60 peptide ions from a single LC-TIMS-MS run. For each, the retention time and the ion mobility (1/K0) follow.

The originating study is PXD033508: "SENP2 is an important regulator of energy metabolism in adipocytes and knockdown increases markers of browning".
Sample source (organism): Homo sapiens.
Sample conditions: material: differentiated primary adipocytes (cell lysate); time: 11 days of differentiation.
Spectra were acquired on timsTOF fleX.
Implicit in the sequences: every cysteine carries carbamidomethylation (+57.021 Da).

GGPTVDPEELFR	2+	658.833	48.4	0.916
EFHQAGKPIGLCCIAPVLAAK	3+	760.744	41.8	0.918
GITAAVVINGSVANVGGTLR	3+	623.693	49.7	0.909
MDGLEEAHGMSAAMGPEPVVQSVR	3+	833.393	38.4	0.959
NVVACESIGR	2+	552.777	8.6	0.837
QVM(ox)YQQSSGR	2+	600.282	4.8	0.845
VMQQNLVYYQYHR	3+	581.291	25.9	0.827
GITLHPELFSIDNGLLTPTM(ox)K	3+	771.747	62.8	0.904
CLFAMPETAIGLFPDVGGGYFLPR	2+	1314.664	80.3	1.317
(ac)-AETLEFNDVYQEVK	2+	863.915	58.8	1.107
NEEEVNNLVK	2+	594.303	13.0	0.880
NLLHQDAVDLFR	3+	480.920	44.2	0.768
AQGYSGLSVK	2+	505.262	11.1	0.832
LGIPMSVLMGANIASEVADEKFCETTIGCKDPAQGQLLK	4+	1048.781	78.9	1.108
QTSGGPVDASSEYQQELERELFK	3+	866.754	55.1	0.993
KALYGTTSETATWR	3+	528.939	18.1	0.803
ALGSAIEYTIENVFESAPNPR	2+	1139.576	79.9	1.237
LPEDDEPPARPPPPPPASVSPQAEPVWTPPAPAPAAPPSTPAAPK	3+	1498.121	42.7	1.231
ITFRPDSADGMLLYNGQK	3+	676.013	42.0	0.958
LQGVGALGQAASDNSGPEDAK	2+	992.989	22.8	1.099
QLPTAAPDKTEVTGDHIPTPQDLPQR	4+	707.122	29.6	0.915
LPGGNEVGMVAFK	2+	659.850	38.2	0.931
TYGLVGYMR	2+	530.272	34.9	0.851
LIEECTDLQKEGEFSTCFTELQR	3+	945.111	47.2	0.990
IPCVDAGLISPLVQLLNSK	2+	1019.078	80.2	1.195
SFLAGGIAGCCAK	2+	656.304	28.9	0.936
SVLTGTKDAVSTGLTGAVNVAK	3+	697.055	37.6	1.001
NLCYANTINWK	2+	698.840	37.1	0.962
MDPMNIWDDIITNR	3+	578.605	79.8	0.806
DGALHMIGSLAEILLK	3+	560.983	80.5	0.831
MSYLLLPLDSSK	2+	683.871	59.0	0.949
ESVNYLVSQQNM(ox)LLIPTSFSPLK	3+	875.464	71.2	0.957
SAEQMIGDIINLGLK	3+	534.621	79.6	0.810
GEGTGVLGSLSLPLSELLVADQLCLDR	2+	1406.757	80.6	1.383
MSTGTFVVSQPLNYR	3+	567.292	40.7	0.859
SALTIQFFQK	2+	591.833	49.5	0.879
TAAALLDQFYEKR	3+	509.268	45.0	0.770
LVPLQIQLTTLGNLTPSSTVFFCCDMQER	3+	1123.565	79.8	1.093
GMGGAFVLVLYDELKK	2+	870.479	79.0	1.183
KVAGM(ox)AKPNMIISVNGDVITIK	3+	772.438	41.6	0.931
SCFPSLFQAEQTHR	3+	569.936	39.0	0.843
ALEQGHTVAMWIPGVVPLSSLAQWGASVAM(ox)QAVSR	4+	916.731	80.6	1.137
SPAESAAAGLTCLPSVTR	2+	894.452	38.7	1.068
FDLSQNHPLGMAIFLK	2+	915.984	62.9	1.113
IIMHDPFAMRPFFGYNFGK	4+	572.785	64.4	0.865
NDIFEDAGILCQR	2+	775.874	51.9	1.018
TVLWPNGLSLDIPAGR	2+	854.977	67.5	1.029
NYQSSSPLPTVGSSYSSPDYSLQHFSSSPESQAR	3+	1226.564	42.6	1.073
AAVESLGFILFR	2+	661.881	77.3	0.946
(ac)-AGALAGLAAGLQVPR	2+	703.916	78.4	1.030
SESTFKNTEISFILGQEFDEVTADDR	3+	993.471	77.8	0.987
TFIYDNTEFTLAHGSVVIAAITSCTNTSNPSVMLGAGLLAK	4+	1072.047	79.7	1.259
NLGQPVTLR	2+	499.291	17.6	0.804
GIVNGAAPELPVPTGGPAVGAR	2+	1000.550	42.1	1.123
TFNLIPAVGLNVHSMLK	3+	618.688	65.5	0.909
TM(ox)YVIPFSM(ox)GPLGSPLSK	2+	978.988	58.8	1.127
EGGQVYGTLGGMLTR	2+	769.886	44.8	0.997
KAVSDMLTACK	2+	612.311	12.1	0.886
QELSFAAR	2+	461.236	17.5	0.799
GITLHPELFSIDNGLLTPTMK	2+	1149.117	68.2	1.235